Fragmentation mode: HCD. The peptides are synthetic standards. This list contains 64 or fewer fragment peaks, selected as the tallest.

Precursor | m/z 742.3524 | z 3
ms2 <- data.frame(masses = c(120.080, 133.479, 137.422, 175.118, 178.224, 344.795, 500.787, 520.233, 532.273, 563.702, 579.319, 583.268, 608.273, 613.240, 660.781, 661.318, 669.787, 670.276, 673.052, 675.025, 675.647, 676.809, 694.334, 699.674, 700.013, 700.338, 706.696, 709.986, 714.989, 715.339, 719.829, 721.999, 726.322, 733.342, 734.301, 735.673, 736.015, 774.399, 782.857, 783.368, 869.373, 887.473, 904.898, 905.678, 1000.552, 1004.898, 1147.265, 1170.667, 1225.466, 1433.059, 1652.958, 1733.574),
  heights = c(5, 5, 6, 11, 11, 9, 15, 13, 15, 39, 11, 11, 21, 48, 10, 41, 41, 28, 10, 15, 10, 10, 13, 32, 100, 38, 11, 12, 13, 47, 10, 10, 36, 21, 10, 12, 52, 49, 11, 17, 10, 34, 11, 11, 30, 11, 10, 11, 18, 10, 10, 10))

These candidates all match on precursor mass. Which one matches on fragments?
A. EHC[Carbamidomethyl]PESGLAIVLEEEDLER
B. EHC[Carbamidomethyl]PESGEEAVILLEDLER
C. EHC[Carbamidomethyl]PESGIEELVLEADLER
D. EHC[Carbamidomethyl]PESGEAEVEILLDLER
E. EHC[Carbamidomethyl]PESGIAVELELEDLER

B: EHC[Carbamidomethyl]PESGEEAVILLEDLER. For the b and y ions, the match counts are 5 for A, 15 for B, 3 for C, 9 for D and 7 for E.

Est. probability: 99%
Explained peaks: 175.12 [y1], 500.79 [y8(2+)], 532.27 [y4], 563.70 [b10(2+)], 613.24 [b11(2+)], 660.78 [b12-H2O(2+)], 661.32 [y5], 669.79 [b12(2+)], 726.32 [b13(2+)], 774.40 [y6], 782.86 [b14(2+)], 887.47 [y7], 904.90 [b16(2+)], 1000.55 [y8], 1170.67 [y10], 1225.47 [b11]